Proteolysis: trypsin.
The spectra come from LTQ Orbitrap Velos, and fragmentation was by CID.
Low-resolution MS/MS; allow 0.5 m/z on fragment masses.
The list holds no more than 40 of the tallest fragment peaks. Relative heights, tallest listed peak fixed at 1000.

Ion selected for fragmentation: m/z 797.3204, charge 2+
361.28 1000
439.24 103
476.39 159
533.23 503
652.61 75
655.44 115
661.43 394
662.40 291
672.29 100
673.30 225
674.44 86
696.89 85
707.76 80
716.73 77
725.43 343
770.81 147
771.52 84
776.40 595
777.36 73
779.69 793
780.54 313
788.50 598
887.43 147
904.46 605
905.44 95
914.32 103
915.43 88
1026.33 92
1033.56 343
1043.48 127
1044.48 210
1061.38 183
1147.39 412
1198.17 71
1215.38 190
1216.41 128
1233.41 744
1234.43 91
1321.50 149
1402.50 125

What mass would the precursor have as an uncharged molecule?
First m/z − 1.00728, then × 2: 1592.626 Da.

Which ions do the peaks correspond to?
* 361.28 = y(2)+
* 476.39 = y(3)+
* 533.23 = y(4)+
* 652.61 = y(10)-H2O++
* 661.43 = y(10)++
* 672.29 = b(7)-H2O+
* 673.30 = b(7)-NH3+
* 674.44 = b(7)-NH3+ 13C
* 696.89 = y(11)++
* 725.43 = y(12)++
* 776.40 = y(6)+
* 777.36 = y(6)+ 13C
* 788.50 = prec-H2O++
* 887.43 = y(7)-NH3+
* 904.46 = y(7)+
* 905.44 = y(7)+ 13C
* 914.32 = b(9)-H2O+
* 1033.56 = y(8)+
* 1043.48 = b(10)-H2O+
* 1044.48 = b(10)-NH3+
* 1061.38 = b(10)+
* 1147.39 = y(9)+
* 1215.38 = b(12)-H2O+
* 1216.41 = b(12)-H2O+ 13C
* 1233.41 = b(12)+
* 1234.43 = b(12)+ 13C
* 1321.50 = y(10)+
* 1402.50 = b(13)-NH3+

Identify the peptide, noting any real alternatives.
GSGAC(pam)NEQNEGDWR (probable)

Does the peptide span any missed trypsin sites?
There are none.